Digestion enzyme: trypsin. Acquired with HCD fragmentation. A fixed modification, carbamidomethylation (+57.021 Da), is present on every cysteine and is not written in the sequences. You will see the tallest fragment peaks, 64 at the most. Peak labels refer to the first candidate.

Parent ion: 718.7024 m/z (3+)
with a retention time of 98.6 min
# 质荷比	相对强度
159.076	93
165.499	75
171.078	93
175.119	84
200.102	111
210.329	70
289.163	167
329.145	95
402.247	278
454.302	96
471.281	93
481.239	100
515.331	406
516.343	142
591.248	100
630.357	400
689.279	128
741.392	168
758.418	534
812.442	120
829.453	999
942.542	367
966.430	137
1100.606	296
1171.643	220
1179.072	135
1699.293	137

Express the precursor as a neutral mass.
2153.085 Da, where the mass equals 3 times (m/z − 1.00728).

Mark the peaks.
ion	m/z
y7	829.453
y6	758.418
y4	515.331
y5	630.357
y8	942.542
y10	1100.606
y3	402.247
y11	1171.643
y6-NH3	741.392
y2	289.163
int(AQ)	200.102
b4-H2O	329.145
b2	159.076
y1	175.119

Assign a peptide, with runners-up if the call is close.
GTSTFDGFGIASAIAQDILNR
Confidence in the match: 0.99

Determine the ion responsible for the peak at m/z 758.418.
The signal at m/z 758.418 is annotated y6: the last 6 residues (QDILNR), charge 1+.

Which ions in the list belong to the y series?
y1, y2, y3, y4, y5, y6, y7, y8, y10 and y11.

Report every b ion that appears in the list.
b2.

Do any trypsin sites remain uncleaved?
It has none.